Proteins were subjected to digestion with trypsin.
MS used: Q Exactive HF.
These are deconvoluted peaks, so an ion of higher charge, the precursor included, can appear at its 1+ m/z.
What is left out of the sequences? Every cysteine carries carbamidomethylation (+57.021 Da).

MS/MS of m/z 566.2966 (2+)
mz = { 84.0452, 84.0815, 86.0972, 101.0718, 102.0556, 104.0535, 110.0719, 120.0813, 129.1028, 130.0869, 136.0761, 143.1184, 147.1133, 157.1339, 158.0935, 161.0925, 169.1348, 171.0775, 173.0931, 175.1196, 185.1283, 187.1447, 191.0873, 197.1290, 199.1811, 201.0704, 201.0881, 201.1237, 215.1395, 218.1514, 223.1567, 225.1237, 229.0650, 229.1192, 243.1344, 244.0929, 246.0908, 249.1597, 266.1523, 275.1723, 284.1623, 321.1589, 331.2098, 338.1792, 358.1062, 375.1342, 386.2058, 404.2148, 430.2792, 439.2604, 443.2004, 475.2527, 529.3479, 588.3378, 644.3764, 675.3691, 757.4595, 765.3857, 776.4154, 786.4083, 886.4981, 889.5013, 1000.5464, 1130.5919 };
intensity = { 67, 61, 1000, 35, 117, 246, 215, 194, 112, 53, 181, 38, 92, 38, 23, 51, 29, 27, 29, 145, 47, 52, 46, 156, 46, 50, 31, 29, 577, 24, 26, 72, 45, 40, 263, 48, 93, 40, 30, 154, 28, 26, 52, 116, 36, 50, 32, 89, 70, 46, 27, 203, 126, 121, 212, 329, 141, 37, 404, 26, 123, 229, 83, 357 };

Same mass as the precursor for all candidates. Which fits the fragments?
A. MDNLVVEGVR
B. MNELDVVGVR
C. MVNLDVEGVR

B (MNELDVVGVR).

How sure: almost certain, 99%
Interpreted peaks: 84.0452 (immonium E-H2O), 86.0972 (immonium L/I), 102.0556 (immonium E), 104.0535 (immonium M), 158.0935 (y1-NH3), 175.1196 (y1), 229.0650 (b2-NH3), 246.0908 (b2), 331.2098 (y3), 358.1062 (b3-NH3), 375.1342 (b3), 430.2792 (y4), 529.3479 (y5), 644.3764 (y6), 757.4595 (y7), 886.4981 (y8), 1000.5464 (y9)